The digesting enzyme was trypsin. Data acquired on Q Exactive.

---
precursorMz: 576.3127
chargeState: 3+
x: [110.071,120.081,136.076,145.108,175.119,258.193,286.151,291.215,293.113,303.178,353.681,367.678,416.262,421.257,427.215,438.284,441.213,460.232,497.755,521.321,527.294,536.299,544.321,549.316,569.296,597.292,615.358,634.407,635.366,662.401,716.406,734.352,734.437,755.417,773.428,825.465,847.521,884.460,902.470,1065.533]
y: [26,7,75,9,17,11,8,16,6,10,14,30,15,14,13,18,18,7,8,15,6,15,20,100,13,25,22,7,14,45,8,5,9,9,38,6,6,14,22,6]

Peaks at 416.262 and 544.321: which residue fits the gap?
The observed gap, 128.059, agrees with the residue mass of glutamine (Q), 128.059.

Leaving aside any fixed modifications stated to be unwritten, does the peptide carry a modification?
Yep: an iTRAQ 4-plex tag on the N-terminus.

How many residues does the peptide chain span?
The peptide has 13 residues.

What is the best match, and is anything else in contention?
#1 [iTRAQ4plex]-IYQIYEGTAQIQR | high

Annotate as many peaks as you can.
549.316: b3, 136.076: Imm-Y, 662.401: b4, 773.428: y7, 902.470: y8, 615.358: y5, 544.321: y4, 175.119: y1, 416.262: y3, 521.321: a3, 421.257: b2, 884.460: y8-H2O, 258.193: b1, 303.178: y2, 145.108: whole tag, 755.417: y7-H2O, 716.406: y6, 286.151: y2-NH3, 634.407: a4, 527.294: y4-NH3, 293.113: int. YE, 1065.533: y9, 825.465: b5